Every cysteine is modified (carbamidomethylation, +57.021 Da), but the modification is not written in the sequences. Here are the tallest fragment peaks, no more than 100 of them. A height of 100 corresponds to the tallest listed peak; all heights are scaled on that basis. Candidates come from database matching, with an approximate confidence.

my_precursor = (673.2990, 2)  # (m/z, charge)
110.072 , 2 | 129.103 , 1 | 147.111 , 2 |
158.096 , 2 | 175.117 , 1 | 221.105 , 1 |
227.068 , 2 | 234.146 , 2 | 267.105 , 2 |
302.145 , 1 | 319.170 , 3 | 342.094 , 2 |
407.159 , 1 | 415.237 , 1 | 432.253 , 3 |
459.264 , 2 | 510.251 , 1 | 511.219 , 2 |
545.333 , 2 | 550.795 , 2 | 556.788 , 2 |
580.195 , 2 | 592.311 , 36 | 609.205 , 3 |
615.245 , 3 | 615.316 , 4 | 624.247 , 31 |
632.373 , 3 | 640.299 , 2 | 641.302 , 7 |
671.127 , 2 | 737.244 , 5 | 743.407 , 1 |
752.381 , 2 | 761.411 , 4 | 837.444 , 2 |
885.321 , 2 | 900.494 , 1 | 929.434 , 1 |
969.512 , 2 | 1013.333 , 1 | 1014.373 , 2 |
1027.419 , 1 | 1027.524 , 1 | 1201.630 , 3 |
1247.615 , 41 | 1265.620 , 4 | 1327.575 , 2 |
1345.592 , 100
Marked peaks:
y1	175.117
y3-NH3	302.145
y3	319.170
y4-NH3	415.237
y4	432.253
y8++	459.264
y5	545.333
y10-H3PO4++	550.795
y6	632.373
y7-H2O	743.407
y7	761.411
y8-NH3	900.494
b8-H3PO4	929.434
b8	1027.419
p	1345.592
Candidates, best first: {"M(ox)NS(ph)RESLLGSR": "strong, 90%"}
Modified residues: oxidation on M1 and phosphorylation on S3 | Calculated monoisotopic mass: 1344.5857 Da | Precursor mass error: -1.7 ppm | Explained intensity: 42% | Observed mass: 1344.583 Da | Order not shown by the fragments: M1-S3, G9-S10

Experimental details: The study looks for phosphoproteins that act downstream of SnRK2 protein kinases in abscisic acid (ABA) signalling in the moss Physcomitrella patens. Phosphoproteomes of a SnRK2 quadruple knockout mutant were measured by label-free LC-MS/MS, presumably alongside wild type. The sample: organism: Physcomitrella patens. Protease for the digest: trypsin. Which instrument? TripleTOF 5600.